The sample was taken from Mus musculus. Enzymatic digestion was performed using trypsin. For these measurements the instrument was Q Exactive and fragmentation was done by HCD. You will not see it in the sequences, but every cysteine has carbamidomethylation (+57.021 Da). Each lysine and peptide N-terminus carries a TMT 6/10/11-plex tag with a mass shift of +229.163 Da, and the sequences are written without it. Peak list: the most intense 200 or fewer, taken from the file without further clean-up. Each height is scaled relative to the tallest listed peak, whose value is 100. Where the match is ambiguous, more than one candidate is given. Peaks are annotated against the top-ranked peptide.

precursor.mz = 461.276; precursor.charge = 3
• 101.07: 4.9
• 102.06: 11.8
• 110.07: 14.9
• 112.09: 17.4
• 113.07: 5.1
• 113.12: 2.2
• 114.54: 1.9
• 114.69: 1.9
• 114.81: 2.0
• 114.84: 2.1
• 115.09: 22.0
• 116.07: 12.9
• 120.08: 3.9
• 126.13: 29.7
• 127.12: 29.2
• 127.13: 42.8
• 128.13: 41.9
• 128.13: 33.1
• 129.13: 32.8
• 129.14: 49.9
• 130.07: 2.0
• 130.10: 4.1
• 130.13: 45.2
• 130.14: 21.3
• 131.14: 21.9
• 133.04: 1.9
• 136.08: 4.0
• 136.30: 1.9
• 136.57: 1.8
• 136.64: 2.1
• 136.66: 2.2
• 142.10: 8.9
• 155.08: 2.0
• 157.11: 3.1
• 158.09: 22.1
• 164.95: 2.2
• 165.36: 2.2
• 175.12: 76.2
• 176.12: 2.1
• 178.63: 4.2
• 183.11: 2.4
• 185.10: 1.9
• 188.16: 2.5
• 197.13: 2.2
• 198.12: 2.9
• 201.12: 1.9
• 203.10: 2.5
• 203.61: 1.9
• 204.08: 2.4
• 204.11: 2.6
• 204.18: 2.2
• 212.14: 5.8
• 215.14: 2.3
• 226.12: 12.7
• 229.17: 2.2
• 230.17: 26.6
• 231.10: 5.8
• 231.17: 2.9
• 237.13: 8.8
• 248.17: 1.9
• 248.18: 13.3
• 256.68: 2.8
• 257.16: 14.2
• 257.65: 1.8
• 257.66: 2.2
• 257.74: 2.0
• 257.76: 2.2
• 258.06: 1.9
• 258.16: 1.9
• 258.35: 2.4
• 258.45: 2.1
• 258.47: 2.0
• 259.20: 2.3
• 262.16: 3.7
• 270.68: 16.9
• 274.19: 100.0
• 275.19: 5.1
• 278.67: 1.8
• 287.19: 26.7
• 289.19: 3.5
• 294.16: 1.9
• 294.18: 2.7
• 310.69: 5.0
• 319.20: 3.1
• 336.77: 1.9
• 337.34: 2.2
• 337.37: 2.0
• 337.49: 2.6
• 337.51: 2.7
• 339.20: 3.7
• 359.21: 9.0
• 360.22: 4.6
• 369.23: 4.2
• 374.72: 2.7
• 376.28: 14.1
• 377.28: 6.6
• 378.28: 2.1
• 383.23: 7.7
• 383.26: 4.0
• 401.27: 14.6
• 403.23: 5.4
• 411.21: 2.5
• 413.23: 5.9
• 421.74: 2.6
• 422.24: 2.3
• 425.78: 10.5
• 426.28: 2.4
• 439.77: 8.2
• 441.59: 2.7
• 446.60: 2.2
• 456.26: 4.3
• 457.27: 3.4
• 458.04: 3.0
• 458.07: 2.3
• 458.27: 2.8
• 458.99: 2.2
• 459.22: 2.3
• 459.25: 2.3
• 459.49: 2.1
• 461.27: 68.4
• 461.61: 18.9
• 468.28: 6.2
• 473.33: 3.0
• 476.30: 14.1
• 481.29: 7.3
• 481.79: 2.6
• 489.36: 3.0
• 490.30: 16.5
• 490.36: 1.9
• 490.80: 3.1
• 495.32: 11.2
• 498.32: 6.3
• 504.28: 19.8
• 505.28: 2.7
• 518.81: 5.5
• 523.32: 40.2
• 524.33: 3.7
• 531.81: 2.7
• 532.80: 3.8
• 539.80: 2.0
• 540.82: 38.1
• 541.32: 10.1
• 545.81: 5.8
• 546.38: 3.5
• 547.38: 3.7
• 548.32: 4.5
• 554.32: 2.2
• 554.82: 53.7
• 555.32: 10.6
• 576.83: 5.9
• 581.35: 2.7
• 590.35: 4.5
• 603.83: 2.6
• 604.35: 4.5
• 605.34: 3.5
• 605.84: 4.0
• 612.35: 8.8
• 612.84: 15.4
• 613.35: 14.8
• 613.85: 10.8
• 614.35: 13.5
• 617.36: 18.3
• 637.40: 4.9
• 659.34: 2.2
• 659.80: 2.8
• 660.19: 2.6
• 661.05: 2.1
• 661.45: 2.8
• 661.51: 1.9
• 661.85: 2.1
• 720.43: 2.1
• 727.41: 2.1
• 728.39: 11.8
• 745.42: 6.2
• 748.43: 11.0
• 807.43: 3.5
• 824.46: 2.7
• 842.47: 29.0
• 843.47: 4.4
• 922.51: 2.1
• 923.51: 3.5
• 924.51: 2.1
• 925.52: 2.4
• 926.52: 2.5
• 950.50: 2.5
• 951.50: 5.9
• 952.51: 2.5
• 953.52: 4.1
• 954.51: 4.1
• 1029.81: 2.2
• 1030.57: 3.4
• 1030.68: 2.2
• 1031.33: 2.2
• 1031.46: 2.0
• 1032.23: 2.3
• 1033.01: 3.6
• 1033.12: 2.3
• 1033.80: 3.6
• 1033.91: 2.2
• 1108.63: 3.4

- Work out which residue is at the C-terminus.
  Residue: arginine (R).

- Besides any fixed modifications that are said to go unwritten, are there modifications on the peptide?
  No, none.

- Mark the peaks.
  imm. Q = 101.07 | imm. E = 102.06 | imm. R-17 = 112.09 | reporter = 126.13 | reporter = 127.12 | reporter = 127.13 | reporter = 128.13 | reporter = 128.13 | reporter = 129.13 | reporter = 129.14 | reporter = 130.13 | reporter = 130.14 | reporter = 131.14 | y1-18 = 157.11 | y1-17 = 158.09 | y1 = 175.12 | y1 isotope = 176.12 | int LT-18 = 197.13 | int PQ-28 = 198.12 | int TE-28 = 203.10 | int LT = 215.14 | int PQ = 226.12 | cleaved tag = 230.17 | int TE = 231.10 | cleaved tag isotope = 231.17 | y2-17 = 257.16 | a1 = 259.20 | b3-17^2 = 262.16 | b3^2 = 270.68 | y2 = 274.19 | y2 isotope = 275.19 | b1 = 287.19 | b4-17^2 = 310.69 | b4^2 = 319.20 | int PQL = 339.20 | b5-17^2 = 374.72 | b5^2 = 383.23 | y3 = 403.23 | y7-17^2 = 413.23 | y7^2 = 421.74 | y7^2 isotope = 422.24 | b6^2 = 439.77 | precursor^3 = 461.27 | precursor^3 isotope = 461.61 | b7-18^2 = 481.29 | b7-18^2 isotope = 481.79 | b7^2 = 490.30 | b7^2 isotope = 490.80 | y4 = 504.28 | y4 isotope = 505.28 | b3-17 = 523.32 | b3-17 isotope = 524.33 | y9-17^2 = 539.80 | b8-18^2 = 545.81 | y9^2 = 548.32 | b8^2 = 554.82 | b8^2 isotope = 555.32 | b9^2 = 604.35 | y5 = 617.36 | b4 = 637.40 | y6-18 = 727.41 | y6-17 = 728.39 | y6 = 745.42 | b5-17 = 748.43 | y7-18 = 824.46 | y7 = 842.47 | y7 isotope = 843.47 | b8 = 1108.63

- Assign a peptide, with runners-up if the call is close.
  * GPRPQLTEVR [confident]

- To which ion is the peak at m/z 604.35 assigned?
  m/z 604.35 is labelled b9^2, which refers to the first 9 residues (GPRPQLTEV), charge 2+.

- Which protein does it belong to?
  Tetratricopeptide repeat protein 7B (Ttc7b, E9Q6P5), residues 70 to 79.

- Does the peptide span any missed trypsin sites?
  No, none.